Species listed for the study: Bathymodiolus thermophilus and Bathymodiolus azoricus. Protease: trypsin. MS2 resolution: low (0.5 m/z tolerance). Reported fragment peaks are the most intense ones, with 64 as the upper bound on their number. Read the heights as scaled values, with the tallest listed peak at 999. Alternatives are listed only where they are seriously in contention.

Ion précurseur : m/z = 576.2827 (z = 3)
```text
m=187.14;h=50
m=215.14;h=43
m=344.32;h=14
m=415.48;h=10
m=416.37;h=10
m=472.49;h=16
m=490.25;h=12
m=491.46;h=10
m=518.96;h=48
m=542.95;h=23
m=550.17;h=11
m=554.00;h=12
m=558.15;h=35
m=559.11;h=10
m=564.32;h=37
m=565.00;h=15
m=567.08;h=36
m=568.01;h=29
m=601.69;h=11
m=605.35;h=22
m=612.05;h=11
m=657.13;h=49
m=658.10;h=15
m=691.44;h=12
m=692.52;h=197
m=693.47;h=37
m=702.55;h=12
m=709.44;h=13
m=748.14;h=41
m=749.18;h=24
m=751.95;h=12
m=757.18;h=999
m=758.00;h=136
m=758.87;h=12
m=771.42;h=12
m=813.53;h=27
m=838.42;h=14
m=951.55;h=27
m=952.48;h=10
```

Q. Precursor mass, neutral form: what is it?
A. Subtract 1.00728 from the m/z and multiply the result by 3: 1725.826 Da.

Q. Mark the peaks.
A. y5+ 605.35; y9++ 518.96; y11++ 657.13; y12++ 692.52; y13++ 757.18; y14++ 813.53; y14+++ 542.95; b2+ 215.14; a2+ 187.14

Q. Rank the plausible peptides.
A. TLEAYLGMDKDSIDR
P(correct): 99%